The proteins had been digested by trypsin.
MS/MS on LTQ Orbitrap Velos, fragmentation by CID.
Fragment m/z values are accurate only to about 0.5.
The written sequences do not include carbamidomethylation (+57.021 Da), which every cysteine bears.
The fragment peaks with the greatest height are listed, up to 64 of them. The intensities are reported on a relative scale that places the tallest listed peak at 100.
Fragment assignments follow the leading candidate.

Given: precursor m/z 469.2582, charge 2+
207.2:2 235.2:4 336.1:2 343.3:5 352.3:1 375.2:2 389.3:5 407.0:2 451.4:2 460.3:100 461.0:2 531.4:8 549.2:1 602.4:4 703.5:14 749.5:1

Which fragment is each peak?
389.3: y3 +TIR, 602.4: y6 +AAA, 703.5: y7 +T, 235.2: b2 +YA, 343.3: y7-H2O 2+, 207.2: a2

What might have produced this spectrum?
YATAAATIR
Estimated probability: 0.99

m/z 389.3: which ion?
The peak at m/z 389.3 is assigned to y3, which represents the last 3 residues (TIR), charge 1+.

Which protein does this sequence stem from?
Unsaturated rhamnogalacturonyl hydrolase YteR like protein (HYQ45_007231, A0A8I2ZMJ0), residues 145 to 153 (other genes whose proteins hold it: 7).

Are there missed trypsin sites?
No.